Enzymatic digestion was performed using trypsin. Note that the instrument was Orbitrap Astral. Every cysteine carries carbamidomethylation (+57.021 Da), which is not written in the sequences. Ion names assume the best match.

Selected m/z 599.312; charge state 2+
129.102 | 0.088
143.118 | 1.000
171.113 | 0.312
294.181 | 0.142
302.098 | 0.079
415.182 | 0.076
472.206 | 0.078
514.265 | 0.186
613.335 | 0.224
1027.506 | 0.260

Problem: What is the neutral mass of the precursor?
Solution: 1196.609 Da, which is the difference m/z − 1.00728 multiplied by 2.

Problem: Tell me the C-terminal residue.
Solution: Lysine (K)

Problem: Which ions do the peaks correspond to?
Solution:
y1-H2O: 129.102
a2: 143.118
b2: 171.113
y2: 294.181
DDA internal: 302.098
DDAI internal: 415.182
b5: 472.206
y4: 514.265
y5: 613.335
y9: 1027.506

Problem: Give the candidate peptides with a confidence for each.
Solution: AVDDAIVGYFK
Match confidence: 99%

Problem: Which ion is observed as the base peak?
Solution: m/z 143.118 is a2: the first 2 residues (AV), charge 1+, minus CO.

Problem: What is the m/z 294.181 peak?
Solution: The ion y2 gives the peak at m/z 294.181; it corresponds to the last 2 residues (FK), charge 1+.

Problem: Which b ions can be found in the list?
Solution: b2 and b5.

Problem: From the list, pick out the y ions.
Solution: y2, y4, y5 and y9.